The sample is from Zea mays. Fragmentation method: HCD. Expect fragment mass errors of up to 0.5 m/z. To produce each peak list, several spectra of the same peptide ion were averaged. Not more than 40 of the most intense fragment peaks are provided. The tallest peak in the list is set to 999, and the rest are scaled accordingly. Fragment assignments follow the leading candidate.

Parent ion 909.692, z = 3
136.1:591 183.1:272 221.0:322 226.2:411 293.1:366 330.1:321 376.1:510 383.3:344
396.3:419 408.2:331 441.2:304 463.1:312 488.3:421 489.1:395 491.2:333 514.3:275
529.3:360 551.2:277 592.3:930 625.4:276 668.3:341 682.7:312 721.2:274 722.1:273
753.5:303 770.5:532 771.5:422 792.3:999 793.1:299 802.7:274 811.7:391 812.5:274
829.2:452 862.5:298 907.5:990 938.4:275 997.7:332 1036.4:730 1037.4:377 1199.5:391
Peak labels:
Imm-Y: 136.1
y3: 376.1
y4: 491.2
b11-H3PO4++: 551.2
y5: 592.3
y6: 721.2
y7: 792.3
y8: 907.5
y9: 1036.4
y9 isotope: 1037.4
y10 or b11: 1199.5
Assignment: SM[Oxidation]DAES[Phospho]PISGQISEYEDAETDNSR (about even, 50%); or S[Phospho]M[Oxidation]DAESPISGQISEYEDAETDNSR (less likely, 25%); or SM[Oxidation]DAESPIS[Phospho]GQISEYEDAETDNSR (less likely, 10%)
The fragments leave the site open.